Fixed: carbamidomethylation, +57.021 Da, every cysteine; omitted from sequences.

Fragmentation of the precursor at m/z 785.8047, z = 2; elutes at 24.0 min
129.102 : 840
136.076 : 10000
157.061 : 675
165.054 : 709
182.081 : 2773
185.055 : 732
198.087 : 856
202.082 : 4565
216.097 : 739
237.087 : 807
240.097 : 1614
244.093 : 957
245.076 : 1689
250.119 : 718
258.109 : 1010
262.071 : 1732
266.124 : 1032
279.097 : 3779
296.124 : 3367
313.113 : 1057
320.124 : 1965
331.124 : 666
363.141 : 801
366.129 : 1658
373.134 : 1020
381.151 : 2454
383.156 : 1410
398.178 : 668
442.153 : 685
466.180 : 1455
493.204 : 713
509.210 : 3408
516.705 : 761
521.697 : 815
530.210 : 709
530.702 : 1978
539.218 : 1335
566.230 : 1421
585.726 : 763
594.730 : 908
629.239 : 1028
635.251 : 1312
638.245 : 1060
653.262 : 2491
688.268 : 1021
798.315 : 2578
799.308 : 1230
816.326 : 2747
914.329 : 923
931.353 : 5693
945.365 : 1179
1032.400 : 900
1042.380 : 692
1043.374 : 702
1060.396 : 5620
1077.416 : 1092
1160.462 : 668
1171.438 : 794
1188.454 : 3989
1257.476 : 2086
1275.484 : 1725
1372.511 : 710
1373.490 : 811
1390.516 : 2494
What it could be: {"DQHQGSYDEQSNY": "99%"}
Modifications: none
Chemical formula: C64H87N19O28
Error: -1.2 ppm
Intensity explained: 78%
Bond coverage: 11 of 12
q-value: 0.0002
Protein: TATA-binding protein-associated factor 2N (TAF15, Q92804)
Location: 123-135
Order not fixed by the main ion series: D1-Q2
Explained peaks:
136.08,imm(Y)
182.08,y1
202.08,internal SN
216.10,a2
240.10,internal EQ-H2O
244.09,b2
245.08,internal DE
258.11,internal EQ
266.12,internal QH
279.10,y2-NH3
296.12,y2
363.14,b3-H2O
366.13,y3-NH3
373.13,internal DEQ
381.15,b3
383.16,y3
466.18,b8^2
493.20,y4-H2O
509.21,b4
521.70,b9-H2O^2
530.70,b9^2
566.23,b5
585.73,b10-H2O^2
594.73,b10^2
629.24,b11-H2O^2
635.25,b6-H2O
638.25,b11^2
653.26,b6
798.32,b7-H2O
816.33,b7
914.33,b8-NH3
931.35,b8
1032.40,a9
1042.38,b9-H2O
1043.37,b9-NH3
1060.40,b9
1160.46,a10
1188.45,b10
1257.48,b11-H2O
1275.48,b11
1372.51,b12-NH3

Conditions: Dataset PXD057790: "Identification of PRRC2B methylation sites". Sampled organism(s): Homo sapiens. The study asks whether arginines in the RG-rich regions of the human RNA-binding protein PRRC2B are methylated. HA-tagged PRRC2B was immunoprecipitated from transfected HEK 293T cells, digested with chymotrypsin and analysed by LC-MS/MS to map methylated arginines. Digestion: chymotrypsin. Instrument used: Q Exactive. Fragmentation used: HCD.